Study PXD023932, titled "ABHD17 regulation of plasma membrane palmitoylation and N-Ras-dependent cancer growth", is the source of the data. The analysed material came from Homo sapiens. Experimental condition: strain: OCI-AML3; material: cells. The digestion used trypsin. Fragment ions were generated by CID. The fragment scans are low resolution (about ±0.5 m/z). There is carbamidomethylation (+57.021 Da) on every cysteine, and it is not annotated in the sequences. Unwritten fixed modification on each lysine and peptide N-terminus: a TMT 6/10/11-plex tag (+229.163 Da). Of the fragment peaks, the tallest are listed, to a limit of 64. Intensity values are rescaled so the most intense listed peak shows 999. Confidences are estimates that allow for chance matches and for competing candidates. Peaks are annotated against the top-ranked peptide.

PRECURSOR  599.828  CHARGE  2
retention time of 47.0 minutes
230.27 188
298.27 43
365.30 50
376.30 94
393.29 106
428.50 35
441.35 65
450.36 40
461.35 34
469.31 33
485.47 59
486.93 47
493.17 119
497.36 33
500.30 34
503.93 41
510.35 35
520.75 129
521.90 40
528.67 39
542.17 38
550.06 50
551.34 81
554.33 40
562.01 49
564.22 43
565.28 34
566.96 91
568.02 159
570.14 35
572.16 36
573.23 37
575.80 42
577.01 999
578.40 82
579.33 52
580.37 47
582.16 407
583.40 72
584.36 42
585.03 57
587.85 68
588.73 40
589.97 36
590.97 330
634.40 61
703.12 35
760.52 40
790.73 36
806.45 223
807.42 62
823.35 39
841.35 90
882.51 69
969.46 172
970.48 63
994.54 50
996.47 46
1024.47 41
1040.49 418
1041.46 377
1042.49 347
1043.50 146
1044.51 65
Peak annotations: 365.30 a1+; 376.30 y1+; 393.29 b1+; 450.36 b2+; 590.97 precursor-H2O++; 634.40 y5+; 806.45 y7+; 807.42 y7+ isotope; 823.35 b7+
Best candidate: YGS[+27.9949]GGGSK
Estimated confidence: 0.90
Lower-ranked matches: n/a
Modified residues: formylation on S3; Formula: C46[13C]8H85N11[15N]2O17; Monoisotopic mass: 1197.6395 Da; Share of listed intensity explained: 15%; Protein match: Keratin, type II cytoskeletal 2 epidermal (KRT2, P35908); Taxon: Homo sapiens; Stretches of unproven order: G4-S7